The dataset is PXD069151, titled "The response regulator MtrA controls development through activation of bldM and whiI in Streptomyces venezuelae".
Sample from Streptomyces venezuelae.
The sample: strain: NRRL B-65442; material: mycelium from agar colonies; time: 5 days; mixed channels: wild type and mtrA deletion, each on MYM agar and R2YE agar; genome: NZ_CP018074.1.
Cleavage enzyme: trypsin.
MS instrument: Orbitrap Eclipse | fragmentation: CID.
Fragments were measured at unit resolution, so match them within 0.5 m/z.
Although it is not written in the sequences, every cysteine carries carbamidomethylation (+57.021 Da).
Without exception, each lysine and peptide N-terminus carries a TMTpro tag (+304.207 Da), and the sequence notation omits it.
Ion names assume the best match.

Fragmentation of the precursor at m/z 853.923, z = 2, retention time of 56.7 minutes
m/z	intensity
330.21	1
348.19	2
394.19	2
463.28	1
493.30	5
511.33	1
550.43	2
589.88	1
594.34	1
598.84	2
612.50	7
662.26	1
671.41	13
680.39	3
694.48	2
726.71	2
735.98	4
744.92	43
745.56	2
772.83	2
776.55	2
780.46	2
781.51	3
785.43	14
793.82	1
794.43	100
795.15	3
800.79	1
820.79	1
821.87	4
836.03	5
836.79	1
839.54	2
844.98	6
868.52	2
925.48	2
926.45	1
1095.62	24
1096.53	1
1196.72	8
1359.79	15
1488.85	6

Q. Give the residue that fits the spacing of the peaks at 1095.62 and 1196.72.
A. The peaks are 101.10 apart, matching threonine (T) with residue mass 101.05.

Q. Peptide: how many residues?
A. 15 residues in total.

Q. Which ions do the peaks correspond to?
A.
mz,ion
348.19,y3
493.30,y4-H2O
511.33,y4
550.43,b3
612.50,y5
694.48,b5
781.51,b6
844.98,precursor-H2O++
868.52,b7
1095.62,b10
1096.53,b10 M+1
1196.72,b11
1359.79,b12
1488.85,b13

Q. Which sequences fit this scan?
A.
#1 GTSGSSSGGITYEVT (firm)

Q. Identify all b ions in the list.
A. b3, b5, b6, b7, b10, b11, b12 and b13.

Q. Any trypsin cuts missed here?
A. Count: 0.

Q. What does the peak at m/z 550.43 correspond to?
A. m/z 550.43 is identified as b3, representing the first 3 residues (GTS), charge 1+.